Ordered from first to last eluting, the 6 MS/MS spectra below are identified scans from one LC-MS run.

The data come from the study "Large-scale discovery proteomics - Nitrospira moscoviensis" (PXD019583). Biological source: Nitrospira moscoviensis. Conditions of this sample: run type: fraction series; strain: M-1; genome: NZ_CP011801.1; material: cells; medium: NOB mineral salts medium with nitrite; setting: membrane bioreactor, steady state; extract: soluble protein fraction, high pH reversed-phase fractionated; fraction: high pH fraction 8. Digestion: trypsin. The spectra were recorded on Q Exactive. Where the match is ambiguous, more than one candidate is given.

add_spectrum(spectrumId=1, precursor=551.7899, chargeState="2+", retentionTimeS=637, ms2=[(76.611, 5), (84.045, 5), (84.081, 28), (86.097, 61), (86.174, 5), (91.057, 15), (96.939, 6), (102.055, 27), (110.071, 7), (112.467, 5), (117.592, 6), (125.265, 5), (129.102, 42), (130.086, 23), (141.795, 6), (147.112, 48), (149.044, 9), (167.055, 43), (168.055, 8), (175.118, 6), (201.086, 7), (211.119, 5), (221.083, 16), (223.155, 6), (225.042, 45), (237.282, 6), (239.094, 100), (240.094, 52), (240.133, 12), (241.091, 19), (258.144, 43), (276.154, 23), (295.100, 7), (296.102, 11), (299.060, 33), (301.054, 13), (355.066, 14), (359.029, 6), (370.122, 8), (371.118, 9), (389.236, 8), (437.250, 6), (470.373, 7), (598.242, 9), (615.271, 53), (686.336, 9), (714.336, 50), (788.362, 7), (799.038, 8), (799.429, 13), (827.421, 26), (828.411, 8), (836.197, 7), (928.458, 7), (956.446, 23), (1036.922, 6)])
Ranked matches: {"RAEEEVIEK": "99%"}
Molecular formula: C46H79N13O18
Mass error: -1.2 ppm
Source protein: Gas vesicle protein (NITMOv2_3948, A0A0K2GH95)
Position in protein: 49-57
Protein's organism: Nitrospira moscoviensis
Measured neutral mass: 1101.565 Da
Annotated peaks:
- 147.11: y1
- 276.15: y2
- 389.24: y3
- 615.27: b5
- 714.34: b6
- 827.42: b7
- 129.10: y1-H2O
- 130.09: y1-NH3
- 258.14: y2-H2O
- 928.46: y8-H2O
- 211.12: b2-NH3
- 598.24: b5-NH3
- 799.43: a7
- 84.05: immonium E-H2O
- 84.08: immonium K-NH3
- 86.10: immonium L/I
- 102.06: immonium E

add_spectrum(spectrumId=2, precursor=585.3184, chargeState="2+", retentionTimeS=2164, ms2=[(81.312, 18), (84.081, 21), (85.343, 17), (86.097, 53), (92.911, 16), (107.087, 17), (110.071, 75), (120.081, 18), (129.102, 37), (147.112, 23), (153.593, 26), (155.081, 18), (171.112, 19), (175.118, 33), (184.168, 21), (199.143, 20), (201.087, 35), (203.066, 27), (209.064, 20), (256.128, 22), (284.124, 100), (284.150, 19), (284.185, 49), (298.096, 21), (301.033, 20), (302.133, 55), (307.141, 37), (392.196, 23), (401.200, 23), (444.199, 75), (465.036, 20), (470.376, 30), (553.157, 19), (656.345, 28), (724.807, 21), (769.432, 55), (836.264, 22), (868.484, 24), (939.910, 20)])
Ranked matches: {"DSVVLLVHC[Carbamidomethyl]K": "99%"}
Molecular formula: C51H88N14O15S
Mass error: -4.4 ppm
Source protein: Formyltetrahydrofolate deformylase (purU, A0A0K2G6V3)
Position in protein: 8-17
Protein's organism: Nitrospira moscoviensis
Measured neutral mass: 1168.622 Da
Annotated peaks:
- 147.11: y1
- 307.14: y2
- 444.20: y3
- 656.35: y5
- 769.43: y6
- 203.07: b2
- 302.13: b3
- 401.20: b4
- 129.10: y1-H2O
- 284.12: b3-H2O
- 199.14: internal-VV
- 298.10: internal-HC[Carbamidomethyl]
- 84.08: immonium K-NH3
- 86.10: immonium L/I
- 110.07: immonium H

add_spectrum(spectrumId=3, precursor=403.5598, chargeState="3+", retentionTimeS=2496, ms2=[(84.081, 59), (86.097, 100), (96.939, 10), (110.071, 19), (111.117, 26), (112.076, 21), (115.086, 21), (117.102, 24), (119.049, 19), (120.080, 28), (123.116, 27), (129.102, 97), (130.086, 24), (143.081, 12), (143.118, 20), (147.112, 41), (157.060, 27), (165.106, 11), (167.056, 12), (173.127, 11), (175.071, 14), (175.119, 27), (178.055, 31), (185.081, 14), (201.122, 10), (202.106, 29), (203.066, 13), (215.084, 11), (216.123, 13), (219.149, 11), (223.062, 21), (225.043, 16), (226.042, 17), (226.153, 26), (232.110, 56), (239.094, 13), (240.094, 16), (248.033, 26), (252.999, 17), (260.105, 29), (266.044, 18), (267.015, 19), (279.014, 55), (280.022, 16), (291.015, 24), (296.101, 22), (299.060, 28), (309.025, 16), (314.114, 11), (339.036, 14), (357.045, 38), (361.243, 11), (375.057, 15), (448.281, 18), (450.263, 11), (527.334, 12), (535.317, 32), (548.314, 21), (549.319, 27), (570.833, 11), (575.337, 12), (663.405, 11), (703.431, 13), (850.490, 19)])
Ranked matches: {"VC[Carbamidomethyl]VFKDVTIK": "99%"}
Molecular formula: C55H93N13O15S
Mass error: -4.9 ppm
Source protein: ABC transporter, ATP-binding protein NrtD (NITMOv2_1273, A0A0K2G9Q5)
Position in protein: 22-31
Protein's organism: Nitrospira moscoviensis
Measured neutral mass: 1207.658 Da
Annotated peaks:
- 147.11: y1
- 361.24: y3
- 575.34: y5
- 703.43: y6
- 260.11: b2
- 129.10: y1-H2O
- 130.09: y1-NH3
- 232.11: a2
- 84.08: immonium K-NH3
- 86.10: immonium L/I
- 120.08: immonium F

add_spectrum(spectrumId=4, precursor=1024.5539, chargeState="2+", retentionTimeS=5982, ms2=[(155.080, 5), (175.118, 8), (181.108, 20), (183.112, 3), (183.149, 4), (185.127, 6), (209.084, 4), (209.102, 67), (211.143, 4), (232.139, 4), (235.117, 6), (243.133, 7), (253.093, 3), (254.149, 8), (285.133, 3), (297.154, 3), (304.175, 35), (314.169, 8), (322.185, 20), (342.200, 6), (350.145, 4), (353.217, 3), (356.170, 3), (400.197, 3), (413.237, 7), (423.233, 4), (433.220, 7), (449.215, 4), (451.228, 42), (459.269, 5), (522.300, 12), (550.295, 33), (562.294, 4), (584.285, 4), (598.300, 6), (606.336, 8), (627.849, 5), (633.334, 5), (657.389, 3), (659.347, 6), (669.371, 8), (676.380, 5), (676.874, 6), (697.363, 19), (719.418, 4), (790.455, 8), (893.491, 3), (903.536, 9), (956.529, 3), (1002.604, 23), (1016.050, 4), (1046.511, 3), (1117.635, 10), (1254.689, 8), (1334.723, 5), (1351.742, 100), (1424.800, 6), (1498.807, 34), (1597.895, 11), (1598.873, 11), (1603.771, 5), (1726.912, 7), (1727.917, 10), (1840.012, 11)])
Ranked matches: {"HALEVFPHDVLALFNLGR": "99%"}
Molecular formula: C96H146N26O24
Mass error: -3.5 ppm
Source protein: Uncharacterized protein (NITMOv2_3620, A0A0K2GHC3)
Position in protein: 111-128
Protein's organism: Nitrospira moscoviensis
Measured neutral mass: 2047.093 Da
Annotated peaks:
- 175.12: y1
- 232.14: y2
- 459.27: y4
- 606.34: y5
- 719.42: y6
- 790.46: y7
- 903.54: y8
- 1002.60: y9
- 1117.64: y10
- 1254.69: y11
- 627.85: y11^2
- 1351.74: y12
- 676.38: y12^2
- 1498.81: y13
- 1597.90: y14
- 1726.91: y15
- 1840.01: y16
- 209.10: b2
- 322.19: b3
- 451.23: b4
- 550.30: b5
- 697.36: b6
- 1046.51: b9
- 1334.72: y12-NH3
- 304.18: b3-H2O
- 433.22: b4-H2O
- 181.11: a2
- 423.23: a4
- 522.30: a5
- 669.37: a6
- 1016.05: parent-NH3^2
- 185.13: internal-AL
- 235.12: internal-PH
- 243.13: internal-LE
- 253.09: internal-HD
- 314.17: internal-ALE
- 342.20: internal-LEV
- 350.15: internal-PHD
- 413.24: internal-ALEV
- 449.22: internal-PHDV
- 562.29: internal-PHDVL
- 633.33: internal-PHDVLA
- 1727.92: y15+i

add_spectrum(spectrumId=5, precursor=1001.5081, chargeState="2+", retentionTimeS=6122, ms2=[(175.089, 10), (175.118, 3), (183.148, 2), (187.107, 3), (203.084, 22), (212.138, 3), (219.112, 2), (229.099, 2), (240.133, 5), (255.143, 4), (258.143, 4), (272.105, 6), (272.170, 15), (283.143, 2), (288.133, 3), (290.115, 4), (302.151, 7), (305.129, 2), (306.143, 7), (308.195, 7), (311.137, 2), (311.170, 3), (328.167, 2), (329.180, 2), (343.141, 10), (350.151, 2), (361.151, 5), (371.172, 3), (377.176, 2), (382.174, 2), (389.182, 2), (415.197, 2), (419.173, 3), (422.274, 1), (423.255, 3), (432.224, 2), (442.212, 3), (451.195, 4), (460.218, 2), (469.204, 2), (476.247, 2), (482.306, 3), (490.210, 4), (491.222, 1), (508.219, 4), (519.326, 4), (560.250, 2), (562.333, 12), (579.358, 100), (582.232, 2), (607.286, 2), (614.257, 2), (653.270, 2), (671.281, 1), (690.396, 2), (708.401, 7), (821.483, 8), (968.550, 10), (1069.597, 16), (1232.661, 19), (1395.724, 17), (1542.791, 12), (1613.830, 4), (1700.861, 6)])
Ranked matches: {"MAVSAFYYTFLEPPIPR": "99%"}
Molecular formula: C97H140N20O24S
Mass error: -2.7 ppm
Source protein: Putative Nitrite oxidoreductase, cytochrome c containing membrane subunit (NITMOv2_3640, A0A0K2GHE3)
Position in protein: 542-558
Protein's organism: Nitrospira moscoviensis
Measured neutral mass: 2001.002 Da
Annotated peaks:
- 175.12: y1
- 272.17: y2
- 482.31: y4
- 579.36: y5
- 708.40: y6
- 821.48: y7
- 968.55: y8
- 1069.60: y9
- 1232.66: y10
- 1395.72: y11
- 1542.79: y12
- 1613.83: y13
- 1700.86: y14
- 203.08: b2
- 302.15: b3
- 389.18: b4
- 460.22: b5
- 607.29: b6
- 255.14: y2-NH3
- 562.33: y5-NH3
- 690.40: y6-H2O
- 371.17: b4-H2O
- 442.21: b5-H2O
- 175.09: a2
- 432.22: a5
- 187.11: internal-VS
- 219.11: internal-AF
- 240.13: internal-AVS-H2O
- 258.14: internal-AVS
- 283.14: internal-FY-CO
- 288.13: internal-SAF-H2O
- 306.14: internal-SAF
- 308.20: internal-PPI
- 311.14: internal-FY
- 329.18: internal-AVSA
- 382.17: internal-AFY
- 469.20: internal-SAFY

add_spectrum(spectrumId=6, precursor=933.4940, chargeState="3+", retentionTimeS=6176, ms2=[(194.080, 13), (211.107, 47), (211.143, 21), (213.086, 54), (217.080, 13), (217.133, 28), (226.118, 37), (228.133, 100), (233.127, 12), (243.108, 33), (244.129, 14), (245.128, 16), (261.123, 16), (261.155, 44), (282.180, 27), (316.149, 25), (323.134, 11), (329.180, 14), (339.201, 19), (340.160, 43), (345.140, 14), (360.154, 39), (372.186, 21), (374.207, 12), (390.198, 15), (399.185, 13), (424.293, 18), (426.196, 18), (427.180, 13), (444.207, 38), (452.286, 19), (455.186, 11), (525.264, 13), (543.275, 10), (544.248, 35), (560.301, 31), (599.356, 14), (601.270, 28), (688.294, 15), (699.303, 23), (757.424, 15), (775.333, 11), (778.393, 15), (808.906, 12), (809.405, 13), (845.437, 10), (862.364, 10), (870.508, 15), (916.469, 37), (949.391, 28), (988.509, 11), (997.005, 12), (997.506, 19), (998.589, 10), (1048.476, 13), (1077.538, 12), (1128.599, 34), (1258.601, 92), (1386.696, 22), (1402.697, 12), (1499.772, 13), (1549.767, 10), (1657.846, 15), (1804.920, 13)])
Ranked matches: {"VQTDVPLAGLFSALKPLVSSSSGPGFSH": "99%"}
Molecular formula: C127H200N32O39
Mass error: -1.7 ppm
Source protein: Histidine--tRNA ligase (hisS, A0A0K2GJW2)
Position in protein: 400-427
Protein's organism: Nitrospira moscoviensis
Measured neutral mass: 2797.460 Da
Annotated peaks:
- 243.11: y2
- 544.25: y5
- 601.27: y6
- 775.33: y8
- 862.36: y9
- 949.39: y10
- 1258.60: y13
- 1386.70: y14
- 1499.77: y15
- 1657.85: y17
- 1804.92: y18
- 1128.60: y23^2
- 228.13: b2
- 329.18: b3
- 444.21: b4
- 543.28: b5
- 211.11: b2-NH3
- 426.20: b4-H2O
- 427.18: b4-NH3
- 525.26: b5-H2O
- 211.14: internal-PL
- 217.08: internal-TD
- 282.18: internal-PLA
- 316.15: internal-TDV
- 339.20: internal-PLAG
- 345.14: internal-QTD
- 452.29: internal-PLAGL
- 599.36: internal-PLAGLF